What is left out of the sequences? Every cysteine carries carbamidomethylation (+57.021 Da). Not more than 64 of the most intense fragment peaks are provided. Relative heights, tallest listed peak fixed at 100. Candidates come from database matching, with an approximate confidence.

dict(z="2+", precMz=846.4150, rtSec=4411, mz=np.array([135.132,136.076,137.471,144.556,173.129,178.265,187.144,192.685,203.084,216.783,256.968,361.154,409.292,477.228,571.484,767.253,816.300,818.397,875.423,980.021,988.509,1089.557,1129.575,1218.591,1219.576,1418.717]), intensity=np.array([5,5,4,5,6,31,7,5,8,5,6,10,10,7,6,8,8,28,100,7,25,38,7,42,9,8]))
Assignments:
b(2): 203.08
b(4): 361.15
y(4): 477.23
y(7): 818.40
y(8): 875.42
y(9): 988.51
y(10): 1089.56
y(11): 1218.59
y(13): 1418.72
Top hit: AMASLETIGPLMNGMR (confident)
PTMs: none
Formula: C70H122N20O22S3
Monoisotopic mass: 1690.8205 Da
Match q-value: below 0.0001
Taxon: Mus musculus
Order not fixed by the main ion series: A1-M2, P10-M12, N13-R16

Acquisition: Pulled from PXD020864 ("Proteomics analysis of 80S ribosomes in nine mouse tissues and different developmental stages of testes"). The sample comes from Mus musculus. Sample details: material: kidney; time: adult; extract: 80S ribosome (monosome) proteins. Cleaved with trypsin. MS/MS on Orbitrap Fusion Lumos, fragmentation by HCD.